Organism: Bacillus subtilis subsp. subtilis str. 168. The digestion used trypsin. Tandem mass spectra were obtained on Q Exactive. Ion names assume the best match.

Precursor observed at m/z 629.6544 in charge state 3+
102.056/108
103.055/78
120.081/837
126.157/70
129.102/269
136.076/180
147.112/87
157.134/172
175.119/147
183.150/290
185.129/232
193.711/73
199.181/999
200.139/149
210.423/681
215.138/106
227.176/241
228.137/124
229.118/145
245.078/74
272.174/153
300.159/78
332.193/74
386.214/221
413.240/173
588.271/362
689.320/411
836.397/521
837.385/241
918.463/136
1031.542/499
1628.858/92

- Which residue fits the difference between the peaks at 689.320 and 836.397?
  The peaks are 147.077 apart, matching phenylalanine (F) with residue mass 147.068.

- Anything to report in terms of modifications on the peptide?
  No, there is none to report.

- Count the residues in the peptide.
  A total of 17 residues.

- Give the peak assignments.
  175.119 is y1, 272.174 is y2, 386.214 is y3, 588.271 is y5, 689.320 is y6, 836.397 is y7, 185.129 is b2, 413.240 is b4, 157.134 is a2, 229.118 is int. VE, 245.078 is int. DE, 102.056 is E immonium, 120.081 is F immonium

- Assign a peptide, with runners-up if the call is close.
  * IAVELADEPIFTSDNPR (confidence 0.99)

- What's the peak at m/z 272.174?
  Assignment for m/z 272.174: y2, i.e. the last 2 residues (PR), charge 1+.

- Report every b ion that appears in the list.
  b2 and b4.